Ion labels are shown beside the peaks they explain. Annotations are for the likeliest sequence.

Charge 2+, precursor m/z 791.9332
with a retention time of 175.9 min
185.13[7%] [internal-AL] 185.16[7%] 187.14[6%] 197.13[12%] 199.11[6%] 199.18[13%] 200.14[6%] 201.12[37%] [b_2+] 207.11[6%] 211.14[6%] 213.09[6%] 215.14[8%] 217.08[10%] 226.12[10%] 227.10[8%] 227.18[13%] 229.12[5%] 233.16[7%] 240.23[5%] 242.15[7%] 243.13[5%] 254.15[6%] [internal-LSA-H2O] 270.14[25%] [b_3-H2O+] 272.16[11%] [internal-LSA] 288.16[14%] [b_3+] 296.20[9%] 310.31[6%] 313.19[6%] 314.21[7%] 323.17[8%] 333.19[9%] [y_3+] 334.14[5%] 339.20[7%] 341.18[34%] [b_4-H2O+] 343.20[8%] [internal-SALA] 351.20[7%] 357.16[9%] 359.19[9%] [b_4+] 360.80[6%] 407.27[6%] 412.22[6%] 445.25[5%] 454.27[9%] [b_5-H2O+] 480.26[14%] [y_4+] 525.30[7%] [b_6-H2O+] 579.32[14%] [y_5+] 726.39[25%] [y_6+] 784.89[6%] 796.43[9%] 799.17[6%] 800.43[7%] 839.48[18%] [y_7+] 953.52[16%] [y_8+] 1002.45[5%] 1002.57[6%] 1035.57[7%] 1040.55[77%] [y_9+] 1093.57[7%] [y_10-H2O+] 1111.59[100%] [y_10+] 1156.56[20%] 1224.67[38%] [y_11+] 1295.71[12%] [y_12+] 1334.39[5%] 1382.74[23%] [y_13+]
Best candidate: SLSALASNLFVFSAR (secure, 99%)
Modifications: none; Chemical formula: C72H115N19O21; Theoretical neutral mass: 1581.8515 Da; Error: +0.2 ppm; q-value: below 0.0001; Source protein: Cobalt transport protein (cbiQ, Q8KFD5); Position in protein: 192-206; Taxon: Chlorobaculum tepidum; Neutral mass: 1581.852 Da

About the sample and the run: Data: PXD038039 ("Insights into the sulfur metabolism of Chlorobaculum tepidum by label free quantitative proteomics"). The analysed material came from Chlorobaculum tepidum TLS. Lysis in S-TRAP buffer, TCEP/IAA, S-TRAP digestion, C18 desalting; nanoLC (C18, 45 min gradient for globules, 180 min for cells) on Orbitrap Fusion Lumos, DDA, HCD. For digestion, trypsin was used. These are HCD spectra.